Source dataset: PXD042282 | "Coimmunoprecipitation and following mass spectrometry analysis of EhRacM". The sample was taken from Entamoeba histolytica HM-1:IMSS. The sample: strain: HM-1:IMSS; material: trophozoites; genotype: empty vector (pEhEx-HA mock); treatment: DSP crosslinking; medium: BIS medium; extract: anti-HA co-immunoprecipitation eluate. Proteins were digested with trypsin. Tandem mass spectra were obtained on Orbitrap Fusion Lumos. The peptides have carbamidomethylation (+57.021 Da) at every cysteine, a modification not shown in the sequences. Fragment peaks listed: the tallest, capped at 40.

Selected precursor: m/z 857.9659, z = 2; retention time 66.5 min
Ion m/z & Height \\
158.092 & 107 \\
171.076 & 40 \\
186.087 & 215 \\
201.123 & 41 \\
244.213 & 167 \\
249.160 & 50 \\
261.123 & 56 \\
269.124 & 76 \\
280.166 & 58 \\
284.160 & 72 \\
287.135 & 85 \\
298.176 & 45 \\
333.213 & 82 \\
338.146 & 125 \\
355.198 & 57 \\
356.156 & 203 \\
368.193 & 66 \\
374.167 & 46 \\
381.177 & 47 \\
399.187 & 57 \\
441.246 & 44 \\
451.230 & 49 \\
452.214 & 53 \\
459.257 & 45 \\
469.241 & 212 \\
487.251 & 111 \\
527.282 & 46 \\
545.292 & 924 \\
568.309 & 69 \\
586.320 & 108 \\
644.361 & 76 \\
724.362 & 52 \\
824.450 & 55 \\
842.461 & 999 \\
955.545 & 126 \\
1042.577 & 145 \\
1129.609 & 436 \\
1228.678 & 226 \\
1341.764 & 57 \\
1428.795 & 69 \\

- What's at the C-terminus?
  Lysine (K)

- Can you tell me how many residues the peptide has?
  The peptide has 17 residues.

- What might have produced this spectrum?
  {"NATSLVSSIPTVPDSVK": "99%"}

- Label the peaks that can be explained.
  333.213,y3
545.292,y5
644.361,y6
842.461,y8
955.545,y9
1042.577,y10
1129.609,y11
1228.678,y12
1341.764,y13
1428.795,y14
186.087,b2
287.135,b3
374.167,b4
487.251,b5
586.320,b6
527.282,y5-H2O
824.450,y8-H2O
269.124,b3-H2O
356.156,b4-H2O
469.241,b5-H2O
568.309,b6-H2O
158.092,a2
459.257,a5
201.123,int. SL
280.166,int. SIP-H2O
298.176,int. SIP
399.187,int. VPDS

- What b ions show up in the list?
  b2, b3, b4, b5 and b6.

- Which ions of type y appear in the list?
  y3, y5, y6, y8, y9, y10, y11, y12, y13 and y14.

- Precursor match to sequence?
  Expected m/z 857.9647; deviation +1.4 ppm.

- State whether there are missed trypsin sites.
  No site was missed.